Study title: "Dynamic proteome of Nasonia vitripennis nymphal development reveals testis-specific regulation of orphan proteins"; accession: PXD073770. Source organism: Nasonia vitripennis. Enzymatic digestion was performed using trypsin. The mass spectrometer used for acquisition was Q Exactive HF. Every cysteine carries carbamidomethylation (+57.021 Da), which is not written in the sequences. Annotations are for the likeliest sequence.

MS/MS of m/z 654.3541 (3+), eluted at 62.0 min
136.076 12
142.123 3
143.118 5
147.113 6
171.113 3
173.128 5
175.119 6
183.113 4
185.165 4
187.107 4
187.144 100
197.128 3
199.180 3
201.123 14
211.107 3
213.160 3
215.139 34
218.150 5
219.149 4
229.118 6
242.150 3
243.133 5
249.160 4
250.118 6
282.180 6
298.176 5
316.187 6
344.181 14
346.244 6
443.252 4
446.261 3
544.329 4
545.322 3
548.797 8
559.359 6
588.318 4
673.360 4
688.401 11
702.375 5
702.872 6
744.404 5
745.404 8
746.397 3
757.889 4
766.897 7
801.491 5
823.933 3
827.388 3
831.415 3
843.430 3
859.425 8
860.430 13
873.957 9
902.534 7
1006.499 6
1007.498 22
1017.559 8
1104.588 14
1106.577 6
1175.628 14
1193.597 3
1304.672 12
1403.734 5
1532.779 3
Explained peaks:
m/z 147.11: y1 +K
m/z 218.15: y2 +A
m/z 346.24: y3 +K
m/z 559.36: y5 +NV
m/z 688.40: y6 +E
m/z 801.49: y7 +I
m/z 902.53: y8 +T
m/z 1017.56: y9 +D
m/z 1104.59: y10 +S
m/z 1175.63: y11 +A
m/z 588.32: y11++
m/z 1304.67: y12 +E
m/z 1403.73: y13 +V
m/z 702.38: y13++
m/z 1532.78: y14 +E
m/z 766.90: y14++
m/z 873.96: y16++ +TL
m/z 215.14: b2 +TI
m/z 316.19: b3 +T
m/z 201.12: y2-NH3
m/z 443.25: y8-NH3++
m/z 757.89: y14-H2O++
m/z 197.13: b2-H2O
m/z 298.18: b3-H2O
m/z 187.14: a2
m/z 211.11: int(EV-H2O)
m/z 229.12: int(EV)
m/z 243.13: int(LE)
m/z 344.18: int(TLE)
m/z 702.87: y13++ iso1
Likeliest peptide: TITLEVEASDTIENVKAK 99%
PTMs: none; Precursor error: +2.0 ppm; Cleavages seen: 15 of 17; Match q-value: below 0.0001; Neutral mass: 1960.040 Da
Further peaks fit a co-eluting peptide: LSVFDAEVQAAR, 2+, precursor 653.34. Ions: y1 175.12, y6 673.36, y7 744.40, y8 859.43, y9 1006.50